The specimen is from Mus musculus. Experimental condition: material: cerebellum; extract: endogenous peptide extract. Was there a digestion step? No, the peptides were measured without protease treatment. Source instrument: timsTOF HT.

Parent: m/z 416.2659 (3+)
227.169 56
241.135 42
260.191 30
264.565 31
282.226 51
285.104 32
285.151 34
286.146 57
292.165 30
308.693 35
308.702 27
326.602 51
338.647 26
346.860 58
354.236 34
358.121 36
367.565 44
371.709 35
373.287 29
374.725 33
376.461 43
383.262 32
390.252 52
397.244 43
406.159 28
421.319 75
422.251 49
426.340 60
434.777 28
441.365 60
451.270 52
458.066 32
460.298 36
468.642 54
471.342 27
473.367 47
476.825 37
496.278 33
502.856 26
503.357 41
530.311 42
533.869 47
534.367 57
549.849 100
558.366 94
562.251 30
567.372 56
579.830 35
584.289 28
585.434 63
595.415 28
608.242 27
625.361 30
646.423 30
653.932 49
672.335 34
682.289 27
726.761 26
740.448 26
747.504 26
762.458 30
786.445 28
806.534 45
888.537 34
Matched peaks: 373.287 -> y3; 406.159 -> b3; 421.319 -> y7²⁺; 502.856 -> y8²⁺; 558.366 -> y9-H2O²⁺; 567.372 -> y9²⁺; 585.434 -> y5
Ranked matches:
  [Acetyl]-AEYKKIVLLK (0.90)
Modifications: acetylation on the N-terminus
Error: +5.0 ppm
Backbone bonds with an ion: 5 of 9
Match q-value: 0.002
Neutral mass: 1245.776 Da